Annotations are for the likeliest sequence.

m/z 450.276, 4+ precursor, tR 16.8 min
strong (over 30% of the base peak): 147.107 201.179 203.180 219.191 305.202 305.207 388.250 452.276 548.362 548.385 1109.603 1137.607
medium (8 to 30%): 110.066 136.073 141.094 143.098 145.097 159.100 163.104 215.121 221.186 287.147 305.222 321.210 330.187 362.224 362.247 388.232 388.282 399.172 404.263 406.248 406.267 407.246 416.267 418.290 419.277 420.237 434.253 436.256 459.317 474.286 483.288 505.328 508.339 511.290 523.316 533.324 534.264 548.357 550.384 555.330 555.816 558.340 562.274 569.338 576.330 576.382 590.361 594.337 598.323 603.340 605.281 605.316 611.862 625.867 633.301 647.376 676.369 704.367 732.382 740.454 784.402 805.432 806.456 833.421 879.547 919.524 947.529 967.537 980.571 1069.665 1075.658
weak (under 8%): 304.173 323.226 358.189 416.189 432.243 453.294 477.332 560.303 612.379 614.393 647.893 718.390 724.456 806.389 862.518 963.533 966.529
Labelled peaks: 406.27 b1, 477.33 a2, 505.33 b2, 548.36 y2, 560.30 b7-H2O 2+, 603.34 y7-NH3 2+, 611.86 y7 2+, 625.87 b8 2+, 647.38 y8 2+, 862.52 b5-NH3, 879.55 b5, 919.52 y5, 1075.66 y6, 1137.61 b7
Suggested sequence: (+304.21)-TVAFREELPK(+304.21), very likely, 90%
Mods: an iTRAQ 8-plex tag on the N-terminus and an iTRAQ 8-plex tag on K10 | Molecular formula: C68[13C]14H136N20[15N]2O22 | Calculated mass: 1797.0610 Da | Share of listed intensity explained: 14% | Bond coverage: 7 of 9 | Measured neutral mass: 1797.075 Da | Stretches of unproven order: P9-K10

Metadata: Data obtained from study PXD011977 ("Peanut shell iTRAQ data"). Species of origin: Arachis hypogaea. Recorded for this sample: run type: fraction series; material: shell; extract: high-pH reversed-phase peptide fraction; itraq channels: mixed treatment conditions. Digest: trypsin. The spectra were recorded on TripleTOF 5600.